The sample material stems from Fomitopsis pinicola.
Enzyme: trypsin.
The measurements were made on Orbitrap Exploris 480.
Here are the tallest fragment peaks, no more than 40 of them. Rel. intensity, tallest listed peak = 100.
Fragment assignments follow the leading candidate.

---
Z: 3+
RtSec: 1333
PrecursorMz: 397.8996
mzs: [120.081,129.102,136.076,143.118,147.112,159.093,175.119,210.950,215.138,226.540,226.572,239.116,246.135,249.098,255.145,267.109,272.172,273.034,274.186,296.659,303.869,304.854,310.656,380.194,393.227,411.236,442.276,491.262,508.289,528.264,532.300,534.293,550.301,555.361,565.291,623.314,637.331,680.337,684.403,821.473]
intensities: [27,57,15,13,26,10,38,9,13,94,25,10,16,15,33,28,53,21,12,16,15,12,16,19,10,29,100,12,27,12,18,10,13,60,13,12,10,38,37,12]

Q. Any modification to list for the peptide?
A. Negative.

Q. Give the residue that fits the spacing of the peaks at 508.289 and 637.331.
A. The gap is 129.042, which matches glutamate (E), residue mass 129.043.

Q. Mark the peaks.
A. 175.12 y1 +R, 272.17 y2 +P, 442.28 y4 +GI, 555.36 y5 +L, 684.40 y6 +E, 821.47 y7 +H, 411.24 y7 2+, 532.30 y9 2+ +LE, 508.29 b4, 637.33 b5 +E, 255.15 y2-NH3, 491.26 b4-NH3, 246.14 b4-NH3 2+, 310.66 b5-NH3 2+, 239.12 int. EH-CO, 249.10 int. EH-H2O, 267.11 int. EH, 380.19 int. LEH

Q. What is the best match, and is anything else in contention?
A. {"KLEHELGIPR": "high"}